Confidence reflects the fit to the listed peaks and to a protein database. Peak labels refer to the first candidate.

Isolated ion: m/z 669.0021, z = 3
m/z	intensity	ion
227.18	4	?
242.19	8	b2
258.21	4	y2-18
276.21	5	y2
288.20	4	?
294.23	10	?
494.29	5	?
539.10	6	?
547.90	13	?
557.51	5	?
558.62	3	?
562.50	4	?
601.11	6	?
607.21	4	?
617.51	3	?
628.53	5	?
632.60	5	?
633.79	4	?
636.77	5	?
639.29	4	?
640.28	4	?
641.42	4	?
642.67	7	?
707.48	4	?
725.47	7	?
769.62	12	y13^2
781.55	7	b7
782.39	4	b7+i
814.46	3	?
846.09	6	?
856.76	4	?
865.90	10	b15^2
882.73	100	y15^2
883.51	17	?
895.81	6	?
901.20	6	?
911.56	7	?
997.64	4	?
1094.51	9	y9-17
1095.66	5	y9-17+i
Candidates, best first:
* LKPEPDTLC[+71.0371]AEFKADEK - 30%

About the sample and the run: The sample was sourced from Ovis aries. Recorded for this sample: strain: Ile-de-France; material: granulosa cells from preovulatory follicles; fraction: gel band 1. The digestion used trypsin. Acquisition instrument: LTQ Orbitrap Velos. Fragment masses are of low resolution, good to about 0.5 m/z.